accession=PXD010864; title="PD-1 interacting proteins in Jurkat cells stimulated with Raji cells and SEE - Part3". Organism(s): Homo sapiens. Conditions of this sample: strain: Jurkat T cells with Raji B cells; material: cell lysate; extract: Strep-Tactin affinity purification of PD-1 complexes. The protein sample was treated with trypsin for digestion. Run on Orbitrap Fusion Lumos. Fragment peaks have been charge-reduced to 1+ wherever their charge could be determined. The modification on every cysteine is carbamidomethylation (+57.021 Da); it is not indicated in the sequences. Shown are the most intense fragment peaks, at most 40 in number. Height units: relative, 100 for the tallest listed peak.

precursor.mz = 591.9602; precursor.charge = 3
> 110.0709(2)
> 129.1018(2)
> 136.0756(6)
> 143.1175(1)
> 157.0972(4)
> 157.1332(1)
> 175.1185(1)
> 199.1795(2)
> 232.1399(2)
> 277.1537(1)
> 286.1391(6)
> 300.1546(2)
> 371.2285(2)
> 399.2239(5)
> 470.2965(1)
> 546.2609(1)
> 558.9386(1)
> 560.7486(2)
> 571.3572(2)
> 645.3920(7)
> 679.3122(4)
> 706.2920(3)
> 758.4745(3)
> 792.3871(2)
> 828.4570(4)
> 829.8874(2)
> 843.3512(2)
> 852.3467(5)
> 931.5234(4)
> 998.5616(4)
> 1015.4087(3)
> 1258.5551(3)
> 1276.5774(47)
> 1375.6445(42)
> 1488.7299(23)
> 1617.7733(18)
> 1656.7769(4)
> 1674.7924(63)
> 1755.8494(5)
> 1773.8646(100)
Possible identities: no peptide assigned
Observed mass: 1772.859 Da